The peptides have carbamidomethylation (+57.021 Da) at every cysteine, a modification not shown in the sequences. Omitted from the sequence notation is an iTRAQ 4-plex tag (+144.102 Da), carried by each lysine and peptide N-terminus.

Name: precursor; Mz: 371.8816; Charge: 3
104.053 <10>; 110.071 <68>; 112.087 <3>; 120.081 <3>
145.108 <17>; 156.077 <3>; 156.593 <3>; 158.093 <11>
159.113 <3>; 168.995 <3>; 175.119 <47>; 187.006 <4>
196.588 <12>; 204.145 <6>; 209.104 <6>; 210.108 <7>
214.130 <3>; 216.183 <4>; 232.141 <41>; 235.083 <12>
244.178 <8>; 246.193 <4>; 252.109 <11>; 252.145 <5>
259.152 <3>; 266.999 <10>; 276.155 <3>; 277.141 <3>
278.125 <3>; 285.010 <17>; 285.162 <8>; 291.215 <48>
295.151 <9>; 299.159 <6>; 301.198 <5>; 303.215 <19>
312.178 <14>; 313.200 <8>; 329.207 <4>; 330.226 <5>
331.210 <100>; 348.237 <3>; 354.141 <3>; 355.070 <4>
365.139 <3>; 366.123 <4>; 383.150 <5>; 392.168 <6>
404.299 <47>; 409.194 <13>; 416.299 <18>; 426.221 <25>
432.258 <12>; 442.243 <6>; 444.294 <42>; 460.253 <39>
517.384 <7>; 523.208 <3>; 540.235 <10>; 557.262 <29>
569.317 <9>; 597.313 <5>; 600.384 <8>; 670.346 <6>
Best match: SVIIMNHR
Confidence: very high
PTMs: only the fixed ones
Elemental formula: C45[13C]3H84N15[15N]O12S
Calculated mass: 1112.6246 Da
Share of listed intensity explained: 59%
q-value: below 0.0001
Observed mass: 1112.623 Da
Fragment matches: 175.12 [y(1)]; 312.18 [y(2)]; 156.59 [y(2)^2]; 426.22 [y(3)]; 557.26 [y(4)]; 670.35 [y(5)]; 232.14 [b(1)]; 331.21 [b(2)]; 444.29 [b(3)]; 158.09 [y(1)-NH3]; 295.15 [y(2)-NH3]; 409.19 [y(3)-NH3]; 540.24 [y(4)-NH3]; 313.20 [b(2)-H2O]; 204.15 [a(1)]; 303.22 [a(2)]; 416.30 [a(3)]; 252.11 [NH internal]; 383.15 [MNH internal]; 104.05 [Imm-M]; 110.07 [Imm-H]; 112.09 [Imm-R-NH3]; 145.11 [tag ion]

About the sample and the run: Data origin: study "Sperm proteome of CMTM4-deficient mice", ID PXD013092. The sample originates from Mus musculus. Conditions of this sample: material: sperm; itraq mix: Cmtm4 knockout and wild type. Digestion was done with trypsin. The spectra were recorded on Q Exactive.